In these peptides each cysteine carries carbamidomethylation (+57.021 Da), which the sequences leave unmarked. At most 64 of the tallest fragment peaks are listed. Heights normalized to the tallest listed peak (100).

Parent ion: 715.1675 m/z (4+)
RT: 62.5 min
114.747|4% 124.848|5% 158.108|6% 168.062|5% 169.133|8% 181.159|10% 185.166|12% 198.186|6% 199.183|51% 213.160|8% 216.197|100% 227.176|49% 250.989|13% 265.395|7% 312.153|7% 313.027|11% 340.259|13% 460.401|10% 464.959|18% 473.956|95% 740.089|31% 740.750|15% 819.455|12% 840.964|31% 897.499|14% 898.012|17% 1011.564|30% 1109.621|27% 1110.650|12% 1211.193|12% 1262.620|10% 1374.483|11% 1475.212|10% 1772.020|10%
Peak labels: y7 (819.455), y14++ (840.964), y15++ (897.499), y17++ (1011.564), y19++ (1109.621), y19+++ (740.089), b2 (227.176), b3 (340.259), a2 (199.183), int. PVD (312.153)
Shortlist:
1. LIIVSNPVDILTYVAWKLSAFPKNR (good, 90%)
PTMs: none
Chemical formula: C136H217N33O34
Calculated monoisotopic mass: 2856.6266 Da
Error: +5.0 ppm
From protein: L-lactate dehydrogenase A-like 6B (LDHAL6B, Q9BYZ2)
Protein positions: 182-206
Measured neutral mass: 2856.641 Da

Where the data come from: The sample under study is from Homo sapiens. The sample was digested using trypsin. These are HCD spectra.